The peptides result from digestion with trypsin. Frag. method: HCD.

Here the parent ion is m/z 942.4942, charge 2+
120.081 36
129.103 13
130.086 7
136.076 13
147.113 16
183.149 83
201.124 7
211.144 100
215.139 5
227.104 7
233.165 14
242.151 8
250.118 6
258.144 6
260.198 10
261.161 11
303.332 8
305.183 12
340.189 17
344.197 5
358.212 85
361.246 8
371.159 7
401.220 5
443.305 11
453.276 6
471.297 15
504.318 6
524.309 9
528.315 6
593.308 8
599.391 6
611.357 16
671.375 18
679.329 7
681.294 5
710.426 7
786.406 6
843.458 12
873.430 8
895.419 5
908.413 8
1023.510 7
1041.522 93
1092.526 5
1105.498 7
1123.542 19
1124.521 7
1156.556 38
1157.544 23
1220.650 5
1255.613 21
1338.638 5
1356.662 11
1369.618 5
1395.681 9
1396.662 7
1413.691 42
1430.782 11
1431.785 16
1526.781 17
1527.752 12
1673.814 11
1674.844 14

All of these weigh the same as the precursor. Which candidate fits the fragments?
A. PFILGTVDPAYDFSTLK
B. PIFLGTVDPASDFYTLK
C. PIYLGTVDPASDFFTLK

Answer: B

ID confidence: very high, 99%
Annotated peaks:
ion	m/z
y1	147.11
y2	260.20
y3	361.25
y4	524.31
y5	671.38
y6	786.41
y7	873.43
y9	1041.52
y10	1156.56
y11	1255.61
y12	1356.66
y13	1413.69
y14	1526.78
y15	1673.81
b2	211.14
b3	358.21
b4	471.30
b5	528.32
b8	843.46
y1-H2O	129.10
y1-NH3	130.09
y9-H2O	1023.51
y12-H2O	1338.64
y13-H2O	1395.68
y13-NH3	1396.66
b6-H2O	611.36
b7-H2O	710.43
a2	183.15
a4	443.31
internal-TV	201.12
internal-TL	215.14
internal-IF-CO	233.17
internal-GTV	258.14
internal-IF	261.16
internal-DPAS	371.16
Imm-F	120.08
Imm-Y	136.08